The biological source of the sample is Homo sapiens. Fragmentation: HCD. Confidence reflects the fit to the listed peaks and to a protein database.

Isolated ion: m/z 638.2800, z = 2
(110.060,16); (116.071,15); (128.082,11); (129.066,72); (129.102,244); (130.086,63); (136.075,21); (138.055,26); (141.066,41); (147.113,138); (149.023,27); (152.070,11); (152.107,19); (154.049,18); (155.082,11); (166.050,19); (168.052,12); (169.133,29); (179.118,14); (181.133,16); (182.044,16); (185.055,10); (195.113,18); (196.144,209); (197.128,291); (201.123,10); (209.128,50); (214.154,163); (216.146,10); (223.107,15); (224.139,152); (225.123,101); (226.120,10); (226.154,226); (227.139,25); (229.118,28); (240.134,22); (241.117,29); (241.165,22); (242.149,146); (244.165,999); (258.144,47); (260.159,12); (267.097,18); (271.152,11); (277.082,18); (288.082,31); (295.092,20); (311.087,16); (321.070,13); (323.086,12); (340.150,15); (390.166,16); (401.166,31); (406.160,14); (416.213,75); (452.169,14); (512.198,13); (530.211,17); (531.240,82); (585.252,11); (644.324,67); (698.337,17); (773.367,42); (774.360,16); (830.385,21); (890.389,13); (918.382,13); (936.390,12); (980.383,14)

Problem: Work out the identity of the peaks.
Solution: 147.113 -> y1 | 244.165 -> y2 | 416.213 -> y4 | 531.240 -> y5 | 644.324 -> y6 | 773.367 -> y7 | 830.385 -> y8 | 129.102 -> y1-18 | 130.086 -> y1-17 | 226.154 -> y2-18 | 227.139 -> y2-17 | 288.082 -> int. DGD | 401.166 -> int. LDGD

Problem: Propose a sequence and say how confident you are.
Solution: ERC(+57.02)GQ(+0.98)LDGDPK
Assignment confidence: very likely
Alternatives: none

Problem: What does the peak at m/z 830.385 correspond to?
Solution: The identity of the m/z 830.385 peak is y8: the last 8 residues (GQLDGDPK), charge 1+.

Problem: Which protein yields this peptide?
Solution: Phosphatidylinositol-3,5-bisphosphate 3-phosphatase MTMR6 (MTMR6, Q9Y217), residues 381 to 391.

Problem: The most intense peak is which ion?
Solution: The peak at m/z 244.165 is assigned to y2, which represents the last 2 residues (PK), charge 1+.